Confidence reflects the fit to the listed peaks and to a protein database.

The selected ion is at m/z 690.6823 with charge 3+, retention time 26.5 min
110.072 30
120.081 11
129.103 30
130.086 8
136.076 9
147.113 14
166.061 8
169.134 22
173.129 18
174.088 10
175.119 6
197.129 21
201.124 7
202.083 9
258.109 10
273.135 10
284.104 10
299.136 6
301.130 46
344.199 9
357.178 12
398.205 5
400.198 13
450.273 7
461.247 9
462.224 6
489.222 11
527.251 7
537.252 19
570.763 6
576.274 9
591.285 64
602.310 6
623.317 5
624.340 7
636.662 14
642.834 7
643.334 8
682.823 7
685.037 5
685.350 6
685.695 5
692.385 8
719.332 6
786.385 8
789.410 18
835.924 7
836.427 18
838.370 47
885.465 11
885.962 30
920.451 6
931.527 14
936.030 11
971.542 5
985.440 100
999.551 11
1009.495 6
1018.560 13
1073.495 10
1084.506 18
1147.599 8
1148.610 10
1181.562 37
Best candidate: YHVGSELHESPEALAFGVK
How sure: 0.90
Molecular formula: C94H140N24O29
Share of listed intensity explained: 29%
Cleavages seen: 8 of 18
Order not shown by the fragments: Y1-H2, G4-L7, P11-A15, F16-V18
Ion assignments:
110.072 30 H immonium
120.081 11 F immonium
129.103 30 y1-H2O
130.086 8 y1-NH3
136.076 9 Y immonium
147.113 14 y1
166.061 8 none
169.134 22 none
173.129 18 none
174.088 10 none
175.119 6 none
197.129 21 none
201.124 7 none
202.083 9 none
258.109 10 none
273.135 10 a2
284.104 10 none
299.136 6 none
301.130 46 b2
344.199 9 none
357.178 12 none
398.205 5 none
400.198 13 b3
450.273 7 y4
461.247 9 none
462.224 6 b8 2+
489.222 11 none
527.251 7 none
537.252 19 none
570.763 6 none
576.274 9 none
591.285 64 none
602.310 6 none
623.317 5 none
624.340 7 none
636.662 14 none
642.834 7 y12 2+
643.334 8 y12 2+ iso1
682.823 7 none
685.037 5 none
685.350 6 none
685.695 5 none
692.385 8 none
719.332 6 none
786.385 8 b7
789.410 18 none
835.924 7 y16 2+
836.427 18 none
838.370 47 none
885.465 11 y17 2+
885.962 30 none
920.451 6 none
931.527 14 y9
936.030 11 none
971.542 5 none
985.440 100 none
999.551 11 none
1009.495 6 none
1018.560 13 y10
1073.495 10 none
1084.506 18 none
1147.599 8 y11
1148.610 10 y11 iso1
1181.562 37 none

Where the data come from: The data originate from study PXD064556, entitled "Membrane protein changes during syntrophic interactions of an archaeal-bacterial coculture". Species in the dataset: Nitratidesulfovibrio vulgaris str. Hildenborough and Methanococcus maripaludis S2. Sample conditions: treatment: monoculture; material: whole cells; medium: CCMA medium, anaerobic, 37 °C; time: stationary phase. Proteolytic enzyme: trypsin. The instrument was Orbitrap Exploris 480, and the fragmentation method was HCD.